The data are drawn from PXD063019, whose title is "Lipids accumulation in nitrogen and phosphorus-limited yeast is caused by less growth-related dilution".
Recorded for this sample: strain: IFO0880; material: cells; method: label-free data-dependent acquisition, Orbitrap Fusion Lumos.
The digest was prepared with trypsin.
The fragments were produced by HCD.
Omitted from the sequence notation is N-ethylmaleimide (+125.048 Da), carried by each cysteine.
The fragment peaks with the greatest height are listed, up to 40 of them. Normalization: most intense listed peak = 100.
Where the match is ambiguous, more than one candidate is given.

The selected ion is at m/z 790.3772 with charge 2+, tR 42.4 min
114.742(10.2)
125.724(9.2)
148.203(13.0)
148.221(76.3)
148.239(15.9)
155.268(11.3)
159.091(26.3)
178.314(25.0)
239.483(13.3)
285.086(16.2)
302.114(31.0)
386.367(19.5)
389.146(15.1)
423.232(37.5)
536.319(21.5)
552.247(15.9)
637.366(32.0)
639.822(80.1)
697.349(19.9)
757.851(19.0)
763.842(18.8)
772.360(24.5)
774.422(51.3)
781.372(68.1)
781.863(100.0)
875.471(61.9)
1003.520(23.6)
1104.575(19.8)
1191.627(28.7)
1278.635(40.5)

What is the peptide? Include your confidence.
WDSSTQTHTITFR, firm

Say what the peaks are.
Imm-W (159.091) | b2+ (302.114) | b3+ (389.146) | y3+ (423.232) | y4+ (536.319) | y5+ (637.366) | y11++ (639.822) | y12++ (697.349) | y6+ (774.422) | prec-H2O++ (781.372) | prec-NH3++ (781.863) | y7+ (875.471) | y8+ (1003.520) | y9+ (1104.575) | y10+ (1191.627) | y11+ (1278.635)

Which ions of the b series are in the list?
b2 and b3.

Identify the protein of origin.
Monooxygenase (AAT19DRAFT_9553, A0A2T0A2H6, Rhodotorula toruloides), residues 113 to 125; the same sequence is also encoded elsewhere (other genes: 1).

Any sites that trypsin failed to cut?
No site was missed.